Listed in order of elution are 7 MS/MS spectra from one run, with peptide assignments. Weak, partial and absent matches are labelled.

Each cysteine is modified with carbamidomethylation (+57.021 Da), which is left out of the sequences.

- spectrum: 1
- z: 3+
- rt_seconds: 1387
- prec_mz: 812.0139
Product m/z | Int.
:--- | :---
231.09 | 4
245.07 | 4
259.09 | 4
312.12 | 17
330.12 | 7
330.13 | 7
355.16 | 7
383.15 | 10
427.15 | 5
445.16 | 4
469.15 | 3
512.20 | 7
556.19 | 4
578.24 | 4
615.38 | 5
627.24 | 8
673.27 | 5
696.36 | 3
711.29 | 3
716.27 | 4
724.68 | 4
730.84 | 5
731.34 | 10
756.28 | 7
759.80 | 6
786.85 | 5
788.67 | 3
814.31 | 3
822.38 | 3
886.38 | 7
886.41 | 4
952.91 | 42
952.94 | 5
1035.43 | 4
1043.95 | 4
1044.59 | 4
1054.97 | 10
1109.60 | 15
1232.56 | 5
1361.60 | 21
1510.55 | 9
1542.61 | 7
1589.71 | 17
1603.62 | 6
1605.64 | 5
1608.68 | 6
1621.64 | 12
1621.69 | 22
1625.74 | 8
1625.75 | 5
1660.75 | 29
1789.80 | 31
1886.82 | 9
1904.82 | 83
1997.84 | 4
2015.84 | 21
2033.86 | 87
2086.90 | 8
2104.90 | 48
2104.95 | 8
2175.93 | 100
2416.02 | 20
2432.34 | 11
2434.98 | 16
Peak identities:
ion	m/z
a2+	231.09
int. ED	245.07
b2+	259.09
b3-H2O+	312.12
b3+	330.13
b4-H2O+	383.15
int. AEDE	445.16
b5-H2O+	512.20
y5+	615.38
y12++	730.84
y13-NH3++	786.85
y16++	952.91
y18-H2O++	1043.95
y10+	1232.56
y11+	1361.60
y13+	1589.71
y14+	1660.75
y15+	1789.80
y16-H2O+	1886.82
y16+	1904.82
y17-H2O+	2015.84
y17+	2033.86
y18-H2O+	2086.90
y18+	2104.90
y19+	2175.93
Candidate: EEAAEDEAEVEEEDEDKDKPK
Posterior probability: 99%
Measured neutral mass: 2433.020 Da
Residues the ladder does not order: E12-D16, K17-K21

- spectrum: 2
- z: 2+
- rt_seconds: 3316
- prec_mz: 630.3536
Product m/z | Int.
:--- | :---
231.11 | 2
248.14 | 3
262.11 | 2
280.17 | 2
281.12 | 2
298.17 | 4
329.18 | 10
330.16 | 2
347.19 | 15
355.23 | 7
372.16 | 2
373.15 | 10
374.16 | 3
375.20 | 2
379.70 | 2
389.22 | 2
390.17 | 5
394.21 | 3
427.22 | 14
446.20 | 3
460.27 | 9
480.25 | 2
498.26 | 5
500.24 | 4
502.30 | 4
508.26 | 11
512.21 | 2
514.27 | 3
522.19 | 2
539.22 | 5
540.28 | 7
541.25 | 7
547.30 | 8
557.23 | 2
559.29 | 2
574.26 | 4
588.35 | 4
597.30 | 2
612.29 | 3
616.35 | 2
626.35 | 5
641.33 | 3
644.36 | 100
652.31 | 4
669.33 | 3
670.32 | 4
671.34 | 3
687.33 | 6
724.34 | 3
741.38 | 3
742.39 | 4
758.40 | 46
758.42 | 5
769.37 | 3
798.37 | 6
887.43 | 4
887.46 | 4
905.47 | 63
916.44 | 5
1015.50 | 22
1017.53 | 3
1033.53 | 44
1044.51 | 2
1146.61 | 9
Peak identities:
ion	m/z
int. PSI-H2O	280.17
int. PSI	298.17
y3-H2O+	329.18
y3-NH3+	330.16
y3+	347.19
b3+	355.23
y7++	379.70
int. LQF	389.22
int. QFN	390.17
int. PSIE	427.22
int. FNPS	446.20
y4+	460.27
int. PSIEA	498.26
b4+	502.30
y9-H2O++	508.26
y5+	547.30
a5+	588.35
b5+	616.35
y6-H2O+	626.35
y6+	644.36
y7-NH3+	741.38
y7+	758.40
y8-H2O+	887.46
y8+	905.47
y9+	1033.53
y10+	1146.61
Candidate: ILQFNPSIEAK
Posterior probability: 99%
Measured neutral mass: 1258.693 Da
Residues the ladder does not order: E9-K11

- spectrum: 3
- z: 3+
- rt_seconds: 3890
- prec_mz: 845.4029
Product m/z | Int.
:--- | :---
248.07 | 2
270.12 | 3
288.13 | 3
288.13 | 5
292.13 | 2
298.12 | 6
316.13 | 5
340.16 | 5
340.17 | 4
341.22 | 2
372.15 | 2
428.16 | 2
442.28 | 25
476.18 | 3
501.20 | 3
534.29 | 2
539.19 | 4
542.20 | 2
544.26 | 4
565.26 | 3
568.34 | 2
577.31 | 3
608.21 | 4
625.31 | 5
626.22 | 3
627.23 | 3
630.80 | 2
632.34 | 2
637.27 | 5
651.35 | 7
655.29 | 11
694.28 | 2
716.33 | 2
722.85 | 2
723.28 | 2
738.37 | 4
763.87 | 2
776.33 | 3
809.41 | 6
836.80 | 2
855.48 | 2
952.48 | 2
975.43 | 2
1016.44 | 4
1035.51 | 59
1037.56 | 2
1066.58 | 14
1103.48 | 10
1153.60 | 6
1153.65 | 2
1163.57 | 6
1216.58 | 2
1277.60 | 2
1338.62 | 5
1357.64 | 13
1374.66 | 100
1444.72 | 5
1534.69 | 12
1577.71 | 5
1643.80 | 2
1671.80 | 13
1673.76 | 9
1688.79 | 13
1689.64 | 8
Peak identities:
ion	m/z
int. PNQ	340.16
y11-NH3++	630.80
y5+	651.35
y6+	738.37
y7+	809.41
y9+	1035.51
y10+	1163.57
y11+	1277.60
y12-NH3+	1357.64
y12+	1374.66
y13+	1534.69
Candidate: QCGATRGRLCPNQPEASFSLER
Posterior probability: 90%
Measured neutral mass: 2533.187 Da
Residues the ladder does not order: Q1-L9, P14-E15, F18-R22

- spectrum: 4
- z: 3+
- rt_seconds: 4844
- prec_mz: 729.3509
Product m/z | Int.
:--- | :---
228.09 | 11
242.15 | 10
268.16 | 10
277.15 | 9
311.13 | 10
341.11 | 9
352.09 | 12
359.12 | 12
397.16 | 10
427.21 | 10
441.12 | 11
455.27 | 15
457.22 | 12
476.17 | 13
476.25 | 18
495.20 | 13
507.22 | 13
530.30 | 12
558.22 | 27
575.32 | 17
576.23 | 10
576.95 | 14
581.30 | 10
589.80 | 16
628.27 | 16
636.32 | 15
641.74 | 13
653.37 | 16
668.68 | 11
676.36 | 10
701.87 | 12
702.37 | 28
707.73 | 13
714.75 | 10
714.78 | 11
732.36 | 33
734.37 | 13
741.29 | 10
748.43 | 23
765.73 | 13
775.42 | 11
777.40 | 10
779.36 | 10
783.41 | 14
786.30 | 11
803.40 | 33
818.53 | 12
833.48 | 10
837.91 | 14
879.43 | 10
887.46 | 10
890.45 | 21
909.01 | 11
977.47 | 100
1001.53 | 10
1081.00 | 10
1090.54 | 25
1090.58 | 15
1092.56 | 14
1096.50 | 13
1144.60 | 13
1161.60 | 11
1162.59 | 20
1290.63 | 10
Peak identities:
ion	m/z
b3-H2O+	341.11
b3+	359.12
int. FTAH	457.22
int. YLQA	476.25
y11++	581.30
y12-H2O++	636.32
y13++	701.87
y6+	732.36
y14++	783.41
y7+	803.40
y8+	890.45
y9+	977.47
y10+	1090.54
b9+	1096.50
y11+	1161.60
Candidate: EDNYVYLQAISSAFTAHEK
Posterior probability: 99%
Measured neutral mass: 2185.031 Da
Residues the ladder does not order: E1-N3, Y4-V5, L7-Q8, F14-K19

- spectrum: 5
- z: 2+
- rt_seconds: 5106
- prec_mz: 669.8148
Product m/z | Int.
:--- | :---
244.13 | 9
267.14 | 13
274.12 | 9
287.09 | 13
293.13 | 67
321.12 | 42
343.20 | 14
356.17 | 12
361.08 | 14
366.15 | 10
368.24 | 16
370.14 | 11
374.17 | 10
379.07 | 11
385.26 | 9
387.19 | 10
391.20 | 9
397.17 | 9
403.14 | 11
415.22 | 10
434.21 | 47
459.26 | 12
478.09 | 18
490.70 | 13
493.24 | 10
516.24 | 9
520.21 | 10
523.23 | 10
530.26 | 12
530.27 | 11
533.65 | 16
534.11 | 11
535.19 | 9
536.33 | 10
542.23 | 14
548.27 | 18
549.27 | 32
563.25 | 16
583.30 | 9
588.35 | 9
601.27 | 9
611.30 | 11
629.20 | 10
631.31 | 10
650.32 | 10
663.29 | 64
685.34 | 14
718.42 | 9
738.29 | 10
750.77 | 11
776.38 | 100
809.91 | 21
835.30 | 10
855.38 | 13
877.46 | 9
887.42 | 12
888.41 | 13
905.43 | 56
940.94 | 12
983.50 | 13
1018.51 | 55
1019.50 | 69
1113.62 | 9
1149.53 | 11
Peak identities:
ion	m/z
y2-H2O+	244.13
a2+	293.13
b2+	321.12
b3+	434.21
b4+	563.25
y10++	583.30
y6+	663.29
y7+	776.38
y8-H2O+	887.42
y8-H2O+ M+1	888.41
y8+	905.43
y9+	1018.51
y9+ M+1	1019.50
Candidate: (+42.01)-MFLEIANESDK
Posterior probability: 99%
Measured neutral mass: 1337.615 Da
Residues the ladder does not order: A6-K11

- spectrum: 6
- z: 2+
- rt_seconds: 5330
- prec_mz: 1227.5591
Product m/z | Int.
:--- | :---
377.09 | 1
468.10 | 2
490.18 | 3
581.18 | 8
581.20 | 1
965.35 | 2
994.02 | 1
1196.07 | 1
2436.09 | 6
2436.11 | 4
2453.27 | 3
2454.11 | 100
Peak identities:
ion	m/z
b3+	468.10
b4+	581.18
b8+	965.35
y18++	994.02
p+	2454.11
Candidate: CM(+15.99)CLPGTEGVACQIIEMELVK
Posterior probability: 60%
Measured neutral mass: 2453.104 Da

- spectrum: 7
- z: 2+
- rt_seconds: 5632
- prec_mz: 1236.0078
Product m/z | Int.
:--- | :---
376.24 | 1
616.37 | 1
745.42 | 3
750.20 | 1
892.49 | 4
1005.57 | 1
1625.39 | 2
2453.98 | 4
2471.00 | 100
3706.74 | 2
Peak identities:
ion	m/z
y5+	616.37
y6+	745.42
b7+	750.20
y7+	892.49
y8+	1005.57
p+	2471.00
Candidate: SDDSDDDDDANDWLFELQSLR
Posterior probability: 90%
Measured neutral mass: 2470.001 Da
Residues the ladder does not order: S1-D7, D8-W13, L17-R21

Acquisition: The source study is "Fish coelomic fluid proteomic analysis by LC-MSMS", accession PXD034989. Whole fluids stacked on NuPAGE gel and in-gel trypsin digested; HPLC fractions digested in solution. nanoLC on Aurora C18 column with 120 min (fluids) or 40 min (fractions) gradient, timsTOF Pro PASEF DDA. The peptides come from proteins digested with trypsin. Instrument for these spectra: timsTOF Pro.